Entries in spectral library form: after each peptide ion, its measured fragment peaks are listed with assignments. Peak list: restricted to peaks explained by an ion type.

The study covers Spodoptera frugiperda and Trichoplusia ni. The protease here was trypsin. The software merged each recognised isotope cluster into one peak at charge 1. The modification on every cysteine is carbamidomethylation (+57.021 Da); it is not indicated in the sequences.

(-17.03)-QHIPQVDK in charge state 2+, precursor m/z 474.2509
peak_mz:129.102 | y:115 | assignment:y1-H2O / peak_mz:147.113 | y:49 | assignment:y1 / peak_mz:221.103 | y:184 | assignment:a2 /
peak_mz:226.119 | y:183 | assignment:int(PQ) / peak_mz:249.098 | y:1000 | assignment:b2 / peak_mz:262.141 | y:45 | assignment:y2 /
peak_mz:325.188 | y:48 | assignment:int(PQV) / peak_mz:334.186 | y:53 | assignment:a3 / peak_mz:361.207 | y:130 | assignment:y3 /
peak_mz:362.184 | y:101 | assignment:b3 / peak_mz:440.214 | y:95 | assignment:int(PQVD) / peak_mz:586.319 | y:834 | assignment:y5 /
peak_mz:699.407 | y:49 | assignment:y6
Estimated confidence: 0.99

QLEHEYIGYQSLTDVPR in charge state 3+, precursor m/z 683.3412
peak_mz:136.076 | y:566 | assignment:imm. Y / peak_mz:173.128 | y:42 | assignment:int(SL-CO) / peak_mz:175.119 | y:86 | assignment:y1 /
peak_mz:193.097 | y:116 | assignment:int(GY-CO) / peak_mz:197.128 | y:22 | assignment:int(VP) / peak_mz:201.124 | y:21 | assignment:int(SL) /
peak_mz:221.092 | y:36 | assignment:int(GY) / peak_mz:255.146 | y:120 | assignment:y2-NH3 / peak_mz:267.110 | y:22 | assignment:int(EH) /
peak_mz:272.172 | y:274 | assignment:y2 / peak_mz:292.130 | y:31 | assignment:int(YQ) / peak_mz:371.241 | y:386 | assignment:y3 /
peak_mz:449.245 | y:29 | assignment:y8-H2O^2+ / peak_mz:486.268 | y:266 | assignment:y4 / peak_mz:569.310 | y:26 | assignment:y5-H2O /
peak_mz:587.316 | y:776 | assignment:y5 / peak_mz:619.287 | y:89 | assignment:b5-H2O / peak_mz:620.272 | y:179 | assignment:b5-NH3 /
peak_mz:637.297 | y:139 | assignment:b5 / peak_mz:665.812 | y:43 | assignment:b11-H2O^2+ / peak_mz:700.404 | y:311 | assignment:y6 /
peak_mz:769.422 | y:48 | assignment:y7-H2O / peak_mz:782.355 | y:47 | assignment:b6-H2O / peak_mz:783.335 | y:176 | assignment:b6-NH3 /
peak_mz:787.431 | y:1000 | assignment:y7 / peak_mz:800.358 | y:240 | assignment:b6 / peak_mz:896.422 | y:115 | assignment:b7-NH3 /
peak_mz:898.470 | y:172 | assignment:y8-NH3 / peak_mz:913.443 | y:205 | assignment:b7 / peak_mz:915.494 | y:278 | assignment:y8 /
peak_mz:952.450 | y:84 | assignment:b8-H2O / peak_mz:970.464 | y:542 | assignment:b8 / peak_mz:1105.539 | y:36 | assignment:a9 /
peak_mz:1115.524 | y:38 | assignment:b9-H2O / peak_mz:1116.516 | y:73 | assignment:b9-NH3 / peak_mz:1133.526 | y:278 | assignment:b9 /
peak_mz:1135.580 | y:90 | assignment:y10 / peak_mz:1330.624 | y:25 | assignment:b11-H2O
Estimated confidence: 0.99

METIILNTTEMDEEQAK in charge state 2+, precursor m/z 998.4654
peak_mz:129.102 | y:72 | assignment:y1-H2O / peak_mz:147.113 | y:83 | assignment:y1 / peak_mz:187.143 | y:66 | assignment:int(TI-CO) /
peak_mz:215.139 | y:79 | assignment:int(TI) / peak_mz:227.177 | y:48 | assignment:int(II) / peak_mz:233.095 | y:60 | assignment:a2 /
peak_mz:245.075 | y:42 | assignment:int(DE) / peak_mz:261.090 | y:323 | assignment:b2 / peak_mz:344.129 | y:426 | assignment:b3-H2O /
peak_mz:346.210 | y:66 | assignment:y3 / peak_mz:362.138 | y:602 | assignment:b3 / peak_mz:447.231 | y:64 | assignment:a4 /
peak_mz:457.216 | y:278 | assignment:b4-H2O / peak_mz:475.230 | y:95 | assignment:b4 / peak_mz:604.302 | y:74 | assignment:y5 /
peak_mz:719.314 | y:66 | assignment:y6 / peak_mz:850.362 | y:199 | assignment:y7 / peak_mz:979.406 | y:64 | assignment:y8 /
peak_mz:1080.451 | y:73 | assignment:y9 / peak_mz:1181.504 | y:225 | assignment:y10 / peak_mz:1278.510 | y:162 | assignment:y11-NH3 /
peak_mz:1295.552 | y:484 | assignment:y11 / peak_mz:1408.635 | y:689 | assignment:y12 / peak_mz:1521.701 | y:208 | assignment:b13 /
peak_mz:1995.932 | y:1000 | assignment:precursor
Estimated confidence: 0.99

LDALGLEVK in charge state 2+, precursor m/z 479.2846
peak_mz:147.112 | y:179 | assignment:y1 / peak_mz:201.123 | y:569 | assignment:a2 / peak_mz:229.118 | y:708 | assignment:b2 /
peak_mz:246.182 | y:148 | assignment:y2 / peak_mz:300.155 | y:562 | assignment:b3 / peak_mz:375.223 | y:129 | assignment:y3 /
peak_mz:545.329 | y:1000 | assignment:y5 / peak_mz:658.419 | y:220 | assignment:y6 / peak_mz:729.445 | y:993 | assignment:y7 /
peak_mz:844.481 | y:661 | assignment:y8
Estimated confidence: 0.99